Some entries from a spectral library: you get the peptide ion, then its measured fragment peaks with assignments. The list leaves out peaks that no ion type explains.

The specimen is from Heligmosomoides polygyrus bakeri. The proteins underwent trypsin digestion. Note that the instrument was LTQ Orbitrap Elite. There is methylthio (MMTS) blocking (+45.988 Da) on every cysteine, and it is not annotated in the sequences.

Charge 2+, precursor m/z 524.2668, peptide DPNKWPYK
[136.075, 4] (imm(Y))
[147.111, 21] (y1)
[185.094, 20] (a2)
[407.229, 28] (y3)
[418.227, 5] (y6^2)
[455.225, 6] (b4)
[458.241, 15] (y7-17^2)
[466.753, 100] (y7^2)
[515.755, 15] (p-17^2)
[593.310, 15] (y4)
[641.303, 9] (b5)
[721.406, 8] (y5)
[835.449, 15] (y6)
Match confidence: almost certain, 99%

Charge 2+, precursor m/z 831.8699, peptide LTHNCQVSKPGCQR
[110.071, 11] (imm(H))
[175.119, 6] (y1)
[252.109, 9] (internal HN)
[334.188, 9] (b3-18)
[352.198, 21] (b3)
[438.247, 3] (a4)
[466.242, 14] (b4)
[509.197, 3] (y4)
[606.249, 62] (y5)
[615.244, 8] (b5)
[656.276, 12] (y11^2)
[716.291, 15] (y12-17^2)
[724.805, 100] (y12^2)
[734.344, 10] (y6)
[743.297, 12] (b6)
[766.818, 5] (y13-17^2)
[775.329, 31] (y13^2)
[821.377, 35] (y7)
[823.362, 56] (p-17^2)
[842.365, 19] (b7)
[911.385, 3] (b8-18)
[920.446, 15] (y8)
[929.399, 5] (b8)
[1048.503, 12] (y9)
[1057.492, 14] (b9)
[1197.499, 20] (y10)
[1294.519, 4] (y11-17)
[1311.542, 24] (y11)
Match confidence: almost certain, 99%

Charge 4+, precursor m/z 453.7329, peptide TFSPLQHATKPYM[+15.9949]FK
[110.070, 9] (imm(H))
[120.079, 35] (imm(F))
[129.101, 23] (y1-18)
[136.075, 6] (imm(Y))
[147.111, 7] (y1)
[207.112, 12] (internal FS-28)
[221.128, 100] (a2)
[235.107, 6] (internal FS)
[339.202, 8] (internal PLQ)
[351.171, 17] (y5^2)
[492.928, 60] (y12^3)
[521.937, 28] (y13^3)
[569.791, 22] (y9^2)
[625.309, 14] (y10-17^2)
[633.820, 13] (y10^2)
[637.334, 9] (y5-64)
[658.357, 8] (y11-64^2)
[690.361, 27] (y11^2)
[701.332, 29] (y5)
[706.890, 8] (y12-64^2)
[738.886, 24] (y12^2)
Match confidence: almost certain, 99%

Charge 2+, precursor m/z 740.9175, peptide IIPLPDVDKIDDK
[147.112, 5] (y1)
[183.149, 42] (internal IP-28)
[211.144, 41] (internal IP)
[227.175, 21] (b2)
[262.140, 10] (y2)
[324.229, 9] (b3)
[513.758, 4] (y9-18^2)
[522.765, 89] (y9^2)
[579.307, 11] (y10^2)
[627.833, 100] (y11^2)
[684.376, 8] (y12^2)
[733.374, 4] (y6)
[832.445, 5] (y7)
[1026.510, 3] (y9-18)
[1044.522, 91] (y9)
[1157.605, 5] (y10)
[1254.659, 53] (y11)
Match confidence: almost certain, 99%

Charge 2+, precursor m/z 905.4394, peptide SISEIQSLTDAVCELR
[173.128, 30] (a2)
[175.118, 7] (y1)
[201.123, 28] (b2)
[217.081, 23] (internal SE)
[242.150, 11] (internal IQ)
[270.145, 9] (b3-18)
[288.202, 11] (y2)
[312.156, 4] (internal ISE-18)
[330.166, 17] (internal ISE)
[371.193, 7] (internal EIQ)
[399.188, 47] (b4-18)
[458.226, 6] (internal SEIQ)
[502.288, 13] (a5)
[512.272, 13] (b5-18)
[530.283, 14] (b5)
[566.244, 23] (y4)
[631.796, 7] (y11-18^2)
[640.325, 7] (b6-18)
[658.340, 6] (b6)
[665.313, 11] (y5)
[727.362, 6] (b7-18)
[736.350, 21] (y6)
[745.376, 4] (b7)
[851.376, 27] (y7)
[952.424, 69] (y8)
[1065.507, 36] (y9)
[1134.522, 6] (y10-18)
[1152.539, 100] (y10)
[1262.579, 21] (y11-18)
[1280.598, 89] (y11)
[1393.680, 27] (y12)
[1522.724, 5] (y13)
[1609.753, 9] (y14)
Match confidence: almost certain, 99%